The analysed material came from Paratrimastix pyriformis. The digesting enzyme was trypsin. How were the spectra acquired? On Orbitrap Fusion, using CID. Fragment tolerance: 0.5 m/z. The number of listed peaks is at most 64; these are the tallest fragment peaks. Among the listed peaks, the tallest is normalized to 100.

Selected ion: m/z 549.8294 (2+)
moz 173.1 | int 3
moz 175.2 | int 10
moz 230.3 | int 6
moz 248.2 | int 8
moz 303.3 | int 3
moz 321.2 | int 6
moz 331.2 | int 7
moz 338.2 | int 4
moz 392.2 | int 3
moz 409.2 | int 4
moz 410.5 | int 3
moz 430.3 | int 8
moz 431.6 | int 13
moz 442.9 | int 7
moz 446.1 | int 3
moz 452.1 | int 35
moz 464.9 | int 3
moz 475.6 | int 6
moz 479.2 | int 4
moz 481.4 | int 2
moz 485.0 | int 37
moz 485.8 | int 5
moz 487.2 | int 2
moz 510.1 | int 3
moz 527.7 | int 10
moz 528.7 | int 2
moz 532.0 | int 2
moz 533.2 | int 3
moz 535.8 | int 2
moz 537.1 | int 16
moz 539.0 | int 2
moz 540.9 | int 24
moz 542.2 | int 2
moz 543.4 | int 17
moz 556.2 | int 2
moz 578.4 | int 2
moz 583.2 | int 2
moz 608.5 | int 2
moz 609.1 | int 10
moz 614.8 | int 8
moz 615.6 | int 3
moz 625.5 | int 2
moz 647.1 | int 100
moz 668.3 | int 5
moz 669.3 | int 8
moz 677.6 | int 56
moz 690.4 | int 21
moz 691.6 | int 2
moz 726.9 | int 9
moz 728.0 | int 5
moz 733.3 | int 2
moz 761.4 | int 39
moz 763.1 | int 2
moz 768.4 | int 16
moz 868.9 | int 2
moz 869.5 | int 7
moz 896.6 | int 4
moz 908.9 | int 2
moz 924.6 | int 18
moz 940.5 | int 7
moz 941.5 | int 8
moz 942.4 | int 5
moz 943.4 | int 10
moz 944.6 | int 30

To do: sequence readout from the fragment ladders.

Precursor m/z 549.8294 at 2+ works out to 1097.644 Da neutral mass.

y fragments, read from the C-terminus, starting with one water and one proton (19.018):
y1 175.2: +156.2 = R
y2 338.2: +163.0 = Y
y3 409.2: +71.0 = A
y5 669.3: +260.1 = a gap consistent with E + M, or F + L/I, or L/I + M(+15.99), or P + Y
y6 768.4: +99.1 = V
Whole peptide (MH+) minus the last y ion: 330.3 = T with the terminal +229.16

For the b series, read from the N-terminus and start from a proton (1.007):
b1 331.2: +330.2 = T with the terminal +229.16
b2 430.3: +99.1 = V
b3 543.4: +113.1 = L/I
b4 690.4: +147.0 = F
b5 761.4: +71.0 = A
b6 924.6: +163.2 = Y
How far from the last b ion to MH+ minus water? 156.0 = R

For the matched peptide, [+229.1629]-TVLFAYR, the calculated mass is 1097.644 Da. These steps cannot tell L from I.

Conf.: very strong
Fragment assignments: 175.2 (y1) | 338.2 (y2) | 409.2 (y3) | 669.3 (y5) | 768.4 (y6) | 331.2 (b1) | 430.3 (b2) | 543.4 (b3) | 690.4 (b4) | 761.4 (b5) | 924.6 (b6) | 321.2 (y2-NH3) | 392.2 (y3-NH3) | 303.3 (a1) | 540.9 (precursor-H2O++) | 691.6 (b4 isotope)